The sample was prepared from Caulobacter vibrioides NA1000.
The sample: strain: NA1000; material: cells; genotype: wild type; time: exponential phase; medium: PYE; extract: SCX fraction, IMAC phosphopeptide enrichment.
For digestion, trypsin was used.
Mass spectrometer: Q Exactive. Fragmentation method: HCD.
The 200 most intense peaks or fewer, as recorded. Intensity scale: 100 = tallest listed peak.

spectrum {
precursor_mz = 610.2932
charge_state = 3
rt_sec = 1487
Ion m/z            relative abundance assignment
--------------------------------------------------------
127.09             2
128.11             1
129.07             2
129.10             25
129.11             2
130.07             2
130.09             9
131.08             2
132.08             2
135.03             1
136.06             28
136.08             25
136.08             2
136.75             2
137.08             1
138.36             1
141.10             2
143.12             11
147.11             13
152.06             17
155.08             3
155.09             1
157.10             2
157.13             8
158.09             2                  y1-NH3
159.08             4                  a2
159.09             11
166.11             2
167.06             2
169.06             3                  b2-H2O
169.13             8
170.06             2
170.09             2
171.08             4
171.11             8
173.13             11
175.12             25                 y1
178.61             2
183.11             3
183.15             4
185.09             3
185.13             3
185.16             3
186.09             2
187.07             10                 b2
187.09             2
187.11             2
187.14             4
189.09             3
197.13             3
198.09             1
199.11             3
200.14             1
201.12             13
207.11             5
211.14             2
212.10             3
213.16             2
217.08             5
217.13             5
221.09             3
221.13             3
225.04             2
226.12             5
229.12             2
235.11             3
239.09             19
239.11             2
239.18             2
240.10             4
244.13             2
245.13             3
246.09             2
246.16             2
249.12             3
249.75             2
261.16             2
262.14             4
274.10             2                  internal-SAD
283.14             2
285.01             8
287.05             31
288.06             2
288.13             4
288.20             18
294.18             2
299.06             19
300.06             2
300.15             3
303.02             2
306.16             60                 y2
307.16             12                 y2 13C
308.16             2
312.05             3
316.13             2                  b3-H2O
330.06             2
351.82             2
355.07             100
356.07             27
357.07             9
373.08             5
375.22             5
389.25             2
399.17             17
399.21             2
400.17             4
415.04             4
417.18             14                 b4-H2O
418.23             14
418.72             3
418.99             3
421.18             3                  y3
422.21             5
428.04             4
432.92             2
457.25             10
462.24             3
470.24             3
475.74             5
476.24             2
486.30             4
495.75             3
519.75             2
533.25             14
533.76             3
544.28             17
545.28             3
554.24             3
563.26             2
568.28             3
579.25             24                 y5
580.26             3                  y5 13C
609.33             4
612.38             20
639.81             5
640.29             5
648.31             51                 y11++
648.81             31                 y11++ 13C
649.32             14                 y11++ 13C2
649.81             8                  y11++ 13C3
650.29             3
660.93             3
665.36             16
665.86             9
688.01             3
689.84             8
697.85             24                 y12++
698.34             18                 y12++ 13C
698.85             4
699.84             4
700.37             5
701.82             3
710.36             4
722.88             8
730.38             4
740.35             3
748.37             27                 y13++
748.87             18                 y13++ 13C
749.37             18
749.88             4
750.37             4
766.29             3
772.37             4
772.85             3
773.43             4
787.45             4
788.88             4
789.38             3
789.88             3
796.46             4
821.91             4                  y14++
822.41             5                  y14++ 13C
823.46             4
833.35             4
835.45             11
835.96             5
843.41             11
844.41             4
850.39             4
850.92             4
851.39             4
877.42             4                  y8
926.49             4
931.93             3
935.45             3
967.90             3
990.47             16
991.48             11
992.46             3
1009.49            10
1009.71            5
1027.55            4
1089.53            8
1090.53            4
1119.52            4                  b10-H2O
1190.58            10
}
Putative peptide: EGFTVFRDQGLSADMR, probability 0.99
Formula: C78H121N23O26S | Calculated monoisotopic mass: 1827.8574 Da | Mass error: +0.2 ppm | Share of listed intensity explained: 26% | Backbone bonds with an ion: 9 of 15 | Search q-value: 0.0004 | Species: Caulobacter vibrioides | Residues whose order the peaks leave open: E1-G2, F6-D8, Q9-L11, S12-A13